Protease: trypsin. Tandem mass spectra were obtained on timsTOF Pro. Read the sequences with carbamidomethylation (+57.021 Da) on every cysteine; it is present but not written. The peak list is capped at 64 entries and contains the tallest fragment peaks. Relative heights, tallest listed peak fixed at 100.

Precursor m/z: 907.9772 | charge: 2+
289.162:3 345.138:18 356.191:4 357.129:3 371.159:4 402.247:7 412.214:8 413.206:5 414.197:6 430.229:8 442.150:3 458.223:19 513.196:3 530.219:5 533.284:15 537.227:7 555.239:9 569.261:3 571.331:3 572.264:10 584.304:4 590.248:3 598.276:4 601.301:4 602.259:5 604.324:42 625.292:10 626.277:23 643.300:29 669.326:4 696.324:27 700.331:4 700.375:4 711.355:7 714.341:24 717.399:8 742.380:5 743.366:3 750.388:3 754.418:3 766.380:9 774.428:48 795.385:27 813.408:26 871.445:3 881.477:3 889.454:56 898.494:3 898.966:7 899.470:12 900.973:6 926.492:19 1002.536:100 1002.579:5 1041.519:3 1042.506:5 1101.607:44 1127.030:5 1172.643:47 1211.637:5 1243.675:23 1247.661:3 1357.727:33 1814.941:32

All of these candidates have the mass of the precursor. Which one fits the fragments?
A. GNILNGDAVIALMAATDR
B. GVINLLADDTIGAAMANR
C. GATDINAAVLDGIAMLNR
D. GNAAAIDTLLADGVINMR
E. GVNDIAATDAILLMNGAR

Option C. Matched fragment ions of the b and y series: 0 for A, 1 for B, 20 for C, 3 for D and 3 for E.

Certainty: almost certain
Fragment matches: 289.16 y(2), 345.14 b(4), 356.19 int NAAV, 402.25 y(3), 414.20 int DINA, 430.23 a(5), 458.22 b(5), 533.28 y(4), 555.24 b(6)-NH3, 572.26 b(6), 604.32 y(5), 625.29 b(7)-H2O, 626.28 b(7)-NH3, 643.30 b(7), 696.32 b(8)-H2O, 700.38 y(6)-NH3, 714.34 b(8), 717.40 y(6), 774.43 y(7), 813.41 b(9), 871.45 y(8)-H2O, 889.45 y(8), 898.49 a(10), 898.97 p-H2O 2+, 899.47 p-H2O 2+ 13C, 926.49 b(10), 1002.54 y(9), 1041.52 b(11), 1101.61 y(10), 1172.64 y(11), 1243.68 y(12), 1357.73 y(13), 1814.94 p